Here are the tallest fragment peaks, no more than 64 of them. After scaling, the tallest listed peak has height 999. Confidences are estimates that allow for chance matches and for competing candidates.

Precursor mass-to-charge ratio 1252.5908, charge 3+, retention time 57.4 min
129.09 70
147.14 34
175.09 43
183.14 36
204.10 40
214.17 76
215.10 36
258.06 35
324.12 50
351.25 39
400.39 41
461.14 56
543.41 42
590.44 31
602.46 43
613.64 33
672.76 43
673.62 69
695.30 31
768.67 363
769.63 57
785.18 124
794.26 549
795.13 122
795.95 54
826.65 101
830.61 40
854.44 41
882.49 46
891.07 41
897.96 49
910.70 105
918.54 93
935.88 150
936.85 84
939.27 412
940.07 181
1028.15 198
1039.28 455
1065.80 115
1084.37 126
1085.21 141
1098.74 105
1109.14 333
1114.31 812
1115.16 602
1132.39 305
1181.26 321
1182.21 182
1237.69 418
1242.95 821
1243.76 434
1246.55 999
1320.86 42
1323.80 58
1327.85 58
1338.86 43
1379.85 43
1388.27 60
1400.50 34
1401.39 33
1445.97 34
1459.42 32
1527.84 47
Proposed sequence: unidentified
Measured neutral mass: 3754.751 Da

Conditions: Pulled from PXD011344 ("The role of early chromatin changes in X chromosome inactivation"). Organism of origin: Mus musculus. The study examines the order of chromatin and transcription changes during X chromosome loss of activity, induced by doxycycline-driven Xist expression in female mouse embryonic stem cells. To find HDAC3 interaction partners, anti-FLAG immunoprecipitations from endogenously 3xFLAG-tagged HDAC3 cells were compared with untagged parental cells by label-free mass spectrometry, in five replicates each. The sample: strain: TX1072 female embryonic stem cell line or derived clone; material: embryonic stem cell nuclear extract; extract: anti-FLAG immunoprecipitation, on-bead digest. The protease used was trypsin. MS instrument: Orbitrap Fusion | fragmentation: HCD. Fragments were measured at unit resolution, so match them within 0.5 m/z.